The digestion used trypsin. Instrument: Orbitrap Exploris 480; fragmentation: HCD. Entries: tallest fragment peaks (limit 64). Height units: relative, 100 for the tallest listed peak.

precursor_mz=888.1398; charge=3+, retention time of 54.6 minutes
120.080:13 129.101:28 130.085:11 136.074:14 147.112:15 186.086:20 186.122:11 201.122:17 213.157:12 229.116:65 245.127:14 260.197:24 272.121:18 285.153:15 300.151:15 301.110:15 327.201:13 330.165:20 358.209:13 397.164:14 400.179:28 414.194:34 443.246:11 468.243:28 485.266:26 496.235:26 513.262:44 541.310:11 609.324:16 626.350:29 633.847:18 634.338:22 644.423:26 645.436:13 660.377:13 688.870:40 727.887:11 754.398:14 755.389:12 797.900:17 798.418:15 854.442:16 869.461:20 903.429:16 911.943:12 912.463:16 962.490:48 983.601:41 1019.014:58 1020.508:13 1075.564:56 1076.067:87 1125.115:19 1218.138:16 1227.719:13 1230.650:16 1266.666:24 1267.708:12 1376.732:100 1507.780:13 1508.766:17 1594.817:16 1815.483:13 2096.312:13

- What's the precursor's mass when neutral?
  The neutral mass is 2661.398 Da, from (m/z − 1.00728) × 3.

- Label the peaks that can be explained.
  147.11 = y1 | 260.20 = y2 | 644.42 = y6 | 1376.73 = y13 | 688.87 = y13 2+ | 1507.78 = y14 | 754.40 = y14 2+ | 1594.82 = y15 | 797.90 = y15 2+ | 854.44 = y16 2+ | 911.94 = y17 2+ | 962.49 = y18 2+ | 1019.01 = y19 2+ | 1075.56 = y20 2+ | 1125.12 = y21 2+ | 229.12 = b2 | 300.15 = b3 | 414.19 = b4 | 513.26 = b5 | 626.35 = b6 | 129.10 = y1-H2O | 130.09 = y1-NH3 | 903.43 = y17-NH3 2+ | 1266.67 = y24-NH3 2+ | 397.16 = b4-NH3 | 496.24 = b5-NH3 | 609.32 = b6-NH3 | 201.12 = a2 | 485.27 = a5 | 186.09 = internal-AN | 213.16 = internal-VL | 285.15 = internal-ANV | 301.11 = internal-DAN | 327.20 = internal-NVL | 330.17 = internal-ITD | 400.18 = internal-DANV | 443.25 = internal-LITD | 136.07 = Imm-Y | 1076.07 = y20 2+ M+1

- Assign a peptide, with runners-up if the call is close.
  LDANVLITDLSMPGDKYGDGITLIK
ID confidence: 99%
Next best: nothing close

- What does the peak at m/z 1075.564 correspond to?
  m/z 1075.564 is assigned as y20 2+, that is, the last 20 residues (LITDLSMPGDKYGDGITLIK), charge 2+.

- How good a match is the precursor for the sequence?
  By calculation the m/z is 888.1384, which means an error of +1.5 ppm.